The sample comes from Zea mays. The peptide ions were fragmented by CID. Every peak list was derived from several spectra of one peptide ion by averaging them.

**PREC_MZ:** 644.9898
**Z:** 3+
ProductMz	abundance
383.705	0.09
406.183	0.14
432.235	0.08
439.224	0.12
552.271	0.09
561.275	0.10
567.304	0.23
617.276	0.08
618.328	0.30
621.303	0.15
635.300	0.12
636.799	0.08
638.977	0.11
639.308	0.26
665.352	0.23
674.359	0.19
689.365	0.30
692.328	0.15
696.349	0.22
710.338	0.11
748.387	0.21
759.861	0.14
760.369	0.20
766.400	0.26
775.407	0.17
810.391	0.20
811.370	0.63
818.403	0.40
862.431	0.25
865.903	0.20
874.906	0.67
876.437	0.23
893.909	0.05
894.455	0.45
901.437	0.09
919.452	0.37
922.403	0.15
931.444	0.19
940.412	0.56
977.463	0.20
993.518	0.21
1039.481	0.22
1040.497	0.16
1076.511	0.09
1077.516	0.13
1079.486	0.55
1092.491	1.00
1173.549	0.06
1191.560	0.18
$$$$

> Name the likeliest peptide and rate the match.
ALETHLTQVEDEYKEK (almost certain, 99%)

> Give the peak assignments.
b7^2 383.705, y6^2 406.183, b8-17^2 439.224, b5 552.271, y4 567.304, y15^3 621.303, parent-18^3 638.977, parent-17^3 639.308, b6 665.352, y5 696.349, b7-18 748.387, y12^2 759.861, y12^2 isotope 760.369, b7 766.400, y13^2 810.391, y6 811.370, y14-18^2 865.903, y14^2 874.906, b8-18 876.437, b15^2 893.909, b8 894.455, y7-18 922.403, y15^2 931.444, y7 940.412, b9 993.518, y8 1039.481, y8 isotope 1040.497